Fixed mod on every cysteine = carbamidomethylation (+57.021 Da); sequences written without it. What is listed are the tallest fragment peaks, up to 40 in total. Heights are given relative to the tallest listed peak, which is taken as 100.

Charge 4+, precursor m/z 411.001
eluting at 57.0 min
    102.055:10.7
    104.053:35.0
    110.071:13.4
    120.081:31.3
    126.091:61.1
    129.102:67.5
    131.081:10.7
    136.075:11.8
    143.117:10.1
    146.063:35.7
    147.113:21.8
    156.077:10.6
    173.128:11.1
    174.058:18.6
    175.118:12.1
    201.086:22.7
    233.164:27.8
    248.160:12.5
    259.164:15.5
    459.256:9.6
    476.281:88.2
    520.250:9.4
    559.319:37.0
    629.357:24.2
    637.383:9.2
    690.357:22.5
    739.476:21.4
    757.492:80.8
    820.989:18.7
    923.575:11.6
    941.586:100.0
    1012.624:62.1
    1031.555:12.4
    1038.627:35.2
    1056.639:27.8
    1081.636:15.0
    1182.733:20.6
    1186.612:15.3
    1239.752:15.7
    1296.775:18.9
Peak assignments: 129.102 (b2++); 459.256 (b4); 820.989 (precursor++); 923.575 (y9-H2O); 941.586 (y9); 1182.733 (y11)
Match: KKDSIQAGVKRVSKP
P(correct): 60%
Other possibilities: anything else - 40%
Precursor neutral mass: 1639.975 Da

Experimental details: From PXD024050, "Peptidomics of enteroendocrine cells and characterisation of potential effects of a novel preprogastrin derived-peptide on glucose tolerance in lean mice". Material from Mus musculus was analysed. No protease was added before measurement. Measured on Q Exactive.